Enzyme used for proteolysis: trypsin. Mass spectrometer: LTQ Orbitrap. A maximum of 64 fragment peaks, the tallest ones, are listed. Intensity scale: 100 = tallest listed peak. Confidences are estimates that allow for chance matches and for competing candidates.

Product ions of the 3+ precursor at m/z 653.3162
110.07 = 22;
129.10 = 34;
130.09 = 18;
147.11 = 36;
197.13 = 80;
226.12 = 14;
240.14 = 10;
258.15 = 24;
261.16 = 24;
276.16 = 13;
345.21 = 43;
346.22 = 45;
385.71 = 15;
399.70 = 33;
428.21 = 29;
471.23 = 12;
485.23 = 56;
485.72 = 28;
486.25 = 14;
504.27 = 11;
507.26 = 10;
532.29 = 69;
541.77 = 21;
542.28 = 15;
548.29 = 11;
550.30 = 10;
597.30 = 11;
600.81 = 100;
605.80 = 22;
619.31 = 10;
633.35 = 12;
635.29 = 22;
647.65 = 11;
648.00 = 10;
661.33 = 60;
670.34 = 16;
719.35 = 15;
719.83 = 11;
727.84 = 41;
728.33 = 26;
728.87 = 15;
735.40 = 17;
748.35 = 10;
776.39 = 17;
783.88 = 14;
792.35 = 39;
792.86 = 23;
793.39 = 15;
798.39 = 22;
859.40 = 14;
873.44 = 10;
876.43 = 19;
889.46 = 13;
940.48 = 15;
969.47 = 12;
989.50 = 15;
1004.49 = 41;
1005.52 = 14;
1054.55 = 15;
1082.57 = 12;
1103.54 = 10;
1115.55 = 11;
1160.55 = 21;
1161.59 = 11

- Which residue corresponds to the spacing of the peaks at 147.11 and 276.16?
  The gap comes to 129.05. The residue that fits is glutamate (E), residue mass 129.04.

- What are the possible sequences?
  RFLDEHGNLQEDEVEK
Assignment confidence: almost certain, 99%
Other possibilities: none close

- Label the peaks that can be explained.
  147.11 y1, 276.16 y2, 504.27 y4, 619.31 y5, 748.35 y6, 989.50 y8, 1103.54 y9, 1160.55 y10, 532.29 b4, 661.33 b5, 798.39 b6, 399.70 b6++, 428.21 b7++, 969.47 b8, 485.23 b8++, 541.77 b9++, 605.80 b10++, 727.84 b12++, 792.35 b13++, 129.10 y1-H2O, 130.09 y1-NH3, 258.15 y2-H2O, 486.25 y4-H2O, 597.30 b10-NH3++, 647.65 precursor-NH3+++, 110.07 imm(H)

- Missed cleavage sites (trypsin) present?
  1: after R1.

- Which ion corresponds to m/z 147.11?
  The ion y1 accounts for m/z 147.11: the last residue (K), charge 1+.

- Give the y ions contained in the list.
  y1, y2, y4, y5, y6, y8, y9 and y10.